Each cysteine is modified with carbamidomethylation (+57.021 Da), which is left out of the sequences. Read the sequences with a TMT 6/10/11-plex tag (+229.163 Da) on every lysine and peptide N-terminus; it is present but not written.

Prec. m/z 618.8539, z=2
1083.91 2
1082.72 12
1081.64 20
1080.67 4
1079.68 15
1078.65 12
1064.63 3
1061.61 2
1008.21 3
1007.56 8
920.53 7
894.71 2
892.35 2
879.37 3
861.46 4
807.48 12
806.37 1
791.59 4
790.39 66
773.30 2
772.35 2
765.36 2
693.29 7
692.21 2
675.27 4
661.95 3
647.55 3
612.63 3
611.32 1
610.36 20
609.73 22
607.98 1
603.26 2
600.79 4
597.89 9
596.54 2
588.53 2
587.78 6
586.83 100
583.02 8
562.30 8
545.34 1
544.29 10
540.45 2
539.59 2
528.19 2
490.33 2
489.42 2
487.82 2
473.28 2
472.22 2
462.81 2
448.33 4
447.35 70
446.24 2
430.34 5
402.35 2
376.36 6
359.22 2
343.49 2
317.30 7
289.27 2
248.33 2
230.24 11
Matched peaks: 376.36 = y1, 447.35 = y2, 562.30 = y3, 693.29 = y4, 807.48 = y5, 920.53 = y6, 317.30 = b1, 544.29 = b3, 790.39 = b5, 861.46 = b6, 359.22 = y1-NH3, 289.27 = a1, 609.73 = p-H2O++, 448.33 = y2 isotope, 791.59 = b5 isotope
Match: SLNMDAK
How sure: confident
PTMs: only the fixed ones
Calculated monoisotopic mass: 1235.6950 Da
Bond coverage: 6 of 6
From protein: non-specific serine/threonine protein kinase (PAPYR_9406, A0ABQ8UE45)
Protein positions: 90-96
Taxon: Paratrimastix pyriformis

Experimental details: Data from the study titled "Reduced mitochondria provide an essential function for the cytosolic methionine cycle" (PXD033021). The sample material stems from Paratrimastix pyriformis. Sample details: material: cells; tmt channels: differential centrifugation subcellular fractions (LOPIT). Digestion of the proteins employed trypsin. The measurements used Orbitrap Fusion as the mass spectrometer and CID for fragmentation. The fragment scans are low resolution (about ±0.5 m/z).